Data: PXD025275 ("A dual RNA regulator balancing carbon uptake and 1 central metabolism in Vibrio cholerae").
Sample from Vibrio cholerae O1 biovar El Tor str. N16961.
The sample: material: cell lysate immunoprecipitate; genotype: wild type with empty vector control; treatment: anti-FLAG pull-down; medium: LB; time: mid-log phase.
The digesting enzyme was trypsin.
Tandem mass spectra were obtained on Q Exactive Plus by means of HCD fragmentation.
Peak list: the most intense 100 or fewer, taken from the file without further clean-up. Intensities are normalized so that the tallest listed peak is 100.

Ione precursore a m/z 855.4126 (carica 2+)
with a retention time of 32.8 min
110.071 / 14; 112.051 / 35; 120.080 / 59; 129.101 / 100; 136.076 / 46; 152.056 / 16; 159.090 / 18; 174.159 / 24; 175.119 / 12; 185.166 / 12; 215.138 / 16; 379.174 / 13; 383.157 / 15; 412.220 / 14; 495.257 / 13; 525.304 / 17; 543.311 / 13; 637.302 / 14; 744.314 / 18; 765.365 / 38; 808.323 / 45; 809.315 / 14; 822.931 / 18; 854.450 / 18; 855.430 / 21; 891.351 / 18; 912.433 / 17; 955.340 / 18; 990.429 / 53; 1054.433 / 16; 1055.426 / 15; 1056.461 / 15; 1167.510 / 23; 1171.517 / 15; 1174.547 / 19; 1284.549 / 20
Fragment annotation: [(175.119, "y1"), (215.138, "b2"), (379.174, "y3"), (525.304, "b6-H2O"), (543.311, "b6"), (808.323, "y8"), (990.429, "y10-CH4SO"), (1054.433, "y10"), (1167.510, "y11"), (1174.547, "y12-CH4SO")]
Proposed peptides:
#1 LTGSLAIVM[+15.9949]GAEGDGM[+15.9949]R 0.90
PTMs: oxidation on M9 and oxidation on M16; Calculated mass: 1708.8124 Da; Intensity explained: 27%; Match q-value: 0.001; From protein: 23S rRNA (guanosine-2'-O-)-methyltransferase RlmB (rlmB, Q9KNY2); Protein's organism: Vibrio cholerae; Order not shown by the fragments: L1-T2, G3-A6, V8-M9, G10-D14, G15-M16